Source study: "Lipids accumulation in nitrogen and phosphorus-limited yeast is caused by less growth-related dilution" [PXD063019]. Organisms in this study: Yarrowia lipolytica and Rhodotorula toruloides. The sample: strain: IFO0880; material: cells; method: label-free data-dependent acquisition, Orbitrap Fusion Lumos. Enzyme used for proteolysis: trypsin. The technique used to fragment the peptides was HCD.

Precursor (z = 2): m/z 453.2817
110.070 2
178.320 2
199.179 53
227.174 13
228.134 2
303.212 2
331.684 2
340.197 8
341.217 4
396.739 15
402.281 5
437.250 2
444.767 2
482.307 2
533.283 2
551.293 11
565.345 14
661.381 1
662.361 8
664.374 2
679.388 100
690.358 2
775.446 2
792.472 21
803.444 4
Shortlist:
* IINYVRK [99%]
Calculated monoisotopic mass: 904.5494 Da
Mass error: -0.7 ppm
Backbone bonds with an ion: 5 of 6
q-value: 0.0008
Order taken from the database: R6-K7
Fragment assignments: 199.179 -> a2, 227.174 -> b2, 228.134 -> int. IN, 303.212 -> y2, 331.684 -> y5-NH3²⁺, 340.197 -> y5²⁺, 341.217 -> b3, 396.739 -> y6²⁺, 402.281 -> y3, 444.767 -> parent-NH3²⁺, 533.283 -> int. NYVR, 565.345 -> y4, 662.361 -> y5-NH3, 679.388 -> y5, 775.446 -> y6-NH3, 792.472 -> y6